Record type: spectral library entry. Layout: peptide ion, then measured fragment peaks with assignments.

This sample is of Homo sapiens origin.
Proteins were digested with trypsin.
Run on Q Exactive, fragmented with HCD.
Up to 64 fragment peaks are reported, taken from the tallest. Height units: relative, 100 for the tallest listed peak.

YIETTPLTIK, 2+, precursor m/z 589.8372
• MZ 101.071 INT 6.4
• MZ 102.055 INT 10.4 "imm E"
• MZ 110.072 INT 18.1
• MZ 119.050 INT 3.8
• MZ 120.081 INT 39.3
• MZ 129.055 INT 5.7
• MZ 129.102 INT 35.0 "y1-H2O"
• MZ 130.086 INT 10.1 "y1-NH3"
• MZ 131.070 INT 8.5
• MZ 136.076 INT 100.0 "imm Y"
• MZ 141.102 INT 3.6
• MZ 143.118 INT 6.9
• MZ 147.113 INT 20.0 "y1"
• MZ 149.081 INT 4.5
• MZ 157.134 INT 3.5
• MZ 158.093 INT 3.6
• MZ 159.076 INT 4.3
• MZ 159.092 INT 5.0
• MZ 171.113 INT 4.8 "TP-CO internal"
• MZ 173.092 INT 4.2
• MZ 173.128 INT 9.0
• MZ 175.119 INT 16.1
• MZ 183.150 INT 4.4 "PL-CO internal"
• MZ 185.091 INT 5.0
• MZ 185.165 INT 8.3
• MZ 187.071 INT 3.7
• MZ 187.144 INT 9.1 "LT-CO internal"
• MZ 197.128 INT 3.9 "LT-H2O internal"
• MZ 199.108 INT 3.5 "TP internal"
• MZ 201.123 INT 8.1
• MZ 211.143 INT 5.9 "PL internal"
• MZ 213.087 INT 3.8
• MZ 213.160 INT 6.1
• MZ 215.139 INT 9.7 "LT internal"
• MZ 233.128 INT 3.6
• MZ 233.164 INT 3.8
• MZ 240.135 INT 4.2
• MZ 243.133 INT 4.2 "IE internal"
• MZ 249.159 INT 60.3 "a2"
• MZ 258.145 INT 5.9
• MZ 260.196 INT 4.8 "y2"
• MZ 265.117 INT 4.5
• MZ 277.155 INT 11.4 "b2"
• MZ 293.112 INT 5.3
• MZ 294.181 INT 6.4 "TPL-H2O internal"
• MZ 299.138 INT 7.7
• MZ 312.191 INT 6.2 "TPL internal"
• MZ 327.133 INT 3.5
• MZ 361.245 INT 6.9 "y3"
• MZ 571.380 INT 19.3 "y5"
• MZ 664.268 INT 3.8
• MZ 691.352 INT 3.6
• MZ 696.440 INT 4.7
• MZ 697.312 INT 7.4
• MZ 773.473 INT 10.5 "y7"
• MZ 786.422 INT 5.5
• MZ 810.389 INT 4.8
• MZ 838.415 INT 4.1
• MZ 884.509 INT 7.4 "y8-H2O"
• MZ 887.493 INT 5.3
• MZ 902.518 INT 24.2 "y8"
• MZ 967.569 INT 3.8
• MZ 980.503 INT 4.4
• MZ 1067.531 INT 4.6
Assignment confidence: 99%

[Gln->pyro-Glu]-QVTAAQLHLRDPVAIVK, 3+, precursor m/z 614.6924
• MZ 101.071 INT 24.5 "imm Q"
• MZ 102.055 INT 31.0
• MZ 104.053 INT 15.8
• MZ 110.072 INT 33.5 "imm H"
• MZ 120.081 INT 79.2
• MZ 127.087 INT 11.7
• MZ 129.066 INT 8.9
• MZ 129.102 INT 77.5 "y1-H2O"
• MZ 130.065 INT 9.2
• MZ 130.086 INT 31.5 "y1-NH3"
• MZ 132.102 INT 9.0
• MZ 136.076 INT 100.0
• MZ 143.118 INT 11.4
• MZ 145.097 INT 14.5
• MZ 147.113 INT 48.9 "y1"
• MZ 157.133 INT 9.6
• MZ 159.091 INT 20.7
• MZ 169.097 INT 8.4
• MZ 171.113 INT 24.7
• MZ 173.092 INT 16.9
• MZ 173.128 INT 16.4
• MZ 175.119 INT 27.9
• MZ 183.113 INT 25.6 "a2"
• MZ 183.149 INT 17.2
• MZ 185.128 INT 9.2
• MZ 185.165 INT 11.5
• MZ 187.144 INT 13.0
• MZ 197.128 INT 10.9
• MZ 199.107 INT 10.6
• MZ 199.181 INT 10.0
• MZ 201.087 INT 9.7
• MZ 201.124 INT 15.2
• MZ 211.144 INT 10.8
• MZ 213.159 INT 10.0
• MZ 215.138 INT 9.6
• MZ 221.128 INT 13.2
• MZ 226.119 INT 8.7
• MZ 228.134 INT 8.9
• MZ 246.182 INT 13.1 "y2"
• MZ 249.122 INT 11.9
• MZ 294.144 INT 17.1 "b3-H2O"
• MZ 312.155 INT 29.0 "b3"
• MZ 365.182 INT 10.3 "b4-H2O"
• MZ 383.191 INT 10.6 "b4"
• MZ 459.287 INT 12.8
• MZ 479.653 INT 8.5
• MZ 479.719 INT 8.6
• MZ 511.300 INT 27.3
• MZ 515.790 INT 8.4
• MZ 528.218 INT 9.0
• MZ 551.312 INT 21.2 "b10^2"
• MZ 563.341 INT 17.1
• MZ 580.281 INT 9.3
• MZ 626.425 INT 11.9 "y6"
• MZ 631.392 INT 8.8
• MZ 693.375 INT 13.6
• MZ 694.919 INT 11.3 "y12^2"
• MZ 724.423 INT 8.6 "y7-NH3"
• MZ 730.445 INT 23.4 "y13^2"
• MZ 730.937 INT 18.5
• MZ 742.403 INT 11.2 "b14^2"
• MZ 765.957 INT 10.3 "y14^2"
• MZ 796.381 INT 8.6
• MZ 915.530 INT 11.4
Assignment confidence: 99%

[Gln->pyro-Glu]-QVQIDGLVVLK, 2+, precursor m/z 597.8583
• MZ 101.071 INT 29.5 "imm Q"
• MZ 102.055 INT 3.7
• MZ 110.071 INT 5.8
• MZ 111.045 INT 11.4
• MZ 113.060 INT 5.5
• MZ 117.091 INT 3.6
• MZ 119.868 INT 4.6
• MZ 119.884 INT 4.6
• MZ 119.911 INT 5.6
• MZ 120.081 INT 26.0
• MZ 129.066 INT 4.5
• MZ 129.102 INT 12.3 "y1-H2O"
• MZ 130.086 INT 7.4 "y1-NH3"
• MZ 131.070 INT 7.2
• MZ 133.086 INT 100.0
• MZ 136.076 INT 10.3
• MZ 137.059 INT 6.1
• MZ 147.112 INT 17.7 "y1"
• MZ 155.070 INT 6.4
• MZ 175.096 INT 4.4
• MZ 175.119 INT 8.2
• MZ 177.112 INT 25.7
• MZ 183.113 INT 18.4 "a2"
• MZ 185.164 INT 18.7
• MZ 195.123 INT 7.9
• MZ 197.128 INT 9.2
• MZ 199.095 INT 3.5
• MZ 201.124 INT 5.7
• MZ 211.108 INT 10.6 "b2"
• MZ 213.159 INT 8.0
• MZ 217.133 INT 8.9
• MZ 228.133 INT 7.5
• MZ 239.148 INT 9.0
• MZ 245.128 INT 4.6
• MZ 260.196 INT 11.2 "y2"
• MZ 270.181 INT 6.1 "GLV internal"
• MZ 283.174 INT 7.3
• MZ 286.139 INT 10.4 "IDG internal"
• MZ 287.146 INT 5.2
• MZ 311.170 INT 3.9 "a3"
• MZ 312.164 INT 6.7
• MZ 327.201 INT 4.3
• MZ 329.193 INT 9.5
• MZ 339.166 INT 39.7 "b3"
• MZ 357.069 INT 4.9
• MZ 359.263 INT 8.2 "y3"
• MZ 371.226 INT 4.5
• MZ 374.170 INT 9.1
• MZ 375.199 INT 3.9
• MZ 385.209 INT 14.1 "DGLV internal"
• MZ 430.243 INT 11.6
• MZ 479.464 INT 6.6
• MZ 479.588 INT 7.5
• MZ 479.681 INT 4.3
• MZ 484.278 INT 6.6
• MZ 529.306 INT 10.1
• MZ 616.340 INT 10.0
• MZ 624.297 INT 4.7 "b6"
• MZ 628.439 INT 7.3 "y6"
• MZ 717.391 INT 5.5
• MZ 733.386 INT 4.5
• MZ 743.463 INT 17.2 "y7"
• MZ 832.414 INT 4.5
• MZ 856.547 INT 9.4 "y8"
Assignment confidence: 99%

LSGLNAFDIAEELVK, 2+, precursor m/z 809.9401
• MZ 101.071 INT 15.1
• MZ 102.055 INT 20.3 "imm E"
• MZ 110.071 INT 11.1
• MZ 120.081 INT 62.0 "imm F"
• MZ 129.102 INT 57.2 "y1-H2O"
• MZ 130.065 INT 15.1
• MZ 130.086 INT 22.1 "y1-NH3"
• MZ 136.076 INT 31.4
• MZ 141.102 INT 10.6
• MZ 143.118 INT 39.1 "GL-CO internal"
• MZ 147.113 INT 42.4 "y1"
• MZ 159.092 INT 22.9
• MZ 169.097 INT 16.6
• MZ 171.112 INT 15.9 "GL internal"
• MZ 173.128 INT 26.5 "a2"
• MZ 183.113 INT 27.4 "b2-H2O"
• MZ 183.149 INT 15.1
• MZ 186.087 INT 16.4 "NA internal"
• MZ 201.087 INT 11.7 "AE internal"
• MZ 201.123 INT 37.4 "b2"
• MZ 211.144 INT 14.5
• MZ 213.088 INT 23.1
• MZ 221.128 INT 23.1
• MZ 226.118 INT 12.7
• MZ 228.134 INT 19.7 "LN internal"
• MZ 230.150 INT 10.6 "a3"
• MZ 240.134 INT 100.0 "b3-H2O"
• MZ 246.181 INT 19.7 "y2"
• MZ 258.145 INT 62.0 "b3"
• MZ 285.155 INT 12.0 "GLN internal"
• MZ 294.181 INT 21.9
• MZ 330.132 INT 19.5 "AEE internal"
• MZ 342.129 INT 50.6
• MZ 343.233 INT 40.5
• MZ 359.264 INT 18.0 "y3"
• MZ 372.183 INT 17.7
• MZ 398.204 INT 10.9
• MZ 426.199 INT 19.1
• MZ 440.251 INT 21.1
• MZ 443.217 INT 32.5 "IAEE internal"
• MZ 444.215 INT 12.6
• MZ 455.212 INT 11.4
• MZ 468.245 INT 20.0 "b5-NH3"
• MZ 488.307 INT 22.2 "y4"
• MZ 511.287 INT 13.2
• MZ 544.248 INT 11.1
• MZ 558.242 INT 11.8
• MZ 560.147 INT 11.6
• MZ 617.361 INT 18.8
• MZ 671.329 INT 18.0
• MZ 688.388 INT 48.0 "y6"
• MZ 705.314 INT 15.7
• MZ 801.479 INT 26.8 "y7"
• MZ 818.387 INT 12.1
• MZ 832.259 INT 18.2
• MZ 864.391 INT 13.9
• MZ 916.498 INT 56.2 "y8"
• MZ 937.608 INT 56.4
• MZ 945.340 INT 12.3
• MZ 1063.569 INT 79.3 "y9"
• MZ 1134.609 INT 43.8 "y10"
• MZ 1248.649 INT 56.9 "y11"
• MZ 1337.587 INT 36.6
• MZ 1418.730 INT 10.8
Assignment confidence: 99%